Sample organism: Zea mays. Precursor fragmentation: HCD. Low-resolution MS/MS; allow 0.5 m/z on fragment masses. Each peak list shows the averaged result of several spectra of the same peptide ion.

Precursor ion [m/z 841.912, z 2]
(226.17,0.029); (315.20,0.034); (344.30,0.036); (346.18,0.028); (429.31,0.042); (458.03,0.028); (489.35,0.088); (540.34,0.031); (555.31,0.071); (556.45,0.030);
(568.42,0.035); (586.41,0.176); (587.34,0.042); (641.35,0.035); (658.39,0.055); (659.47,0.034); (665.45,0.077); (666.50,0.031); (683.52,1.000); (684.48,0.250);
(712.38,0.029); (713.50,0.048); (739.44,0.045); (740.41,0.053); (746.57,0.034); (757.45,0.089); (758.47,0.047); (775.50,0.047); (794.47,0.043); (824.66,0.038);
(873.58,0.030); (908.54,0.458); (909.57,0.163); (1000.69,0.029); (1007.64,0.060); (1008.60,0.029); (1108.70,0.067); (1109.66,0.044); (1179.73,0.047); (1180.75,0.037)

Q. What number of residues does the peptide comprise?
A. 17 residues.

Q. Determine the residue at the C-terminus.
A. Lysine, i.e. K.

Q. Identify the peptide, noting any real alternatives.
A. GTANC[Carbamidomethyl]ATVPQPPPSTGK 99%

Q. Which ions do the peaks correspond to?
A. {"489.35": "y5", "586.41": "y6", "683.52": "y7", "908.54": "y9", "1007.64": "y10", "1108.70": "y11", "1179.73": "y12", "344.30": "b4", "775.50": "b8", "568.42": "y6-H2O", "665.45": "y7-H2O", "794.47": "y8-NH3", "658.39": "b7-H2O", "757.45": "b8-H2O", "587.34": "y6 iso1", "684.48": "y7 iso1", "909.57": "y9 iso1", "1008.60": "y10 iso1", "1109.66": "y11 iso1", "1180.75": "y12 iso1"}

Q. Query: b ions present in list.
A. b4 and b8.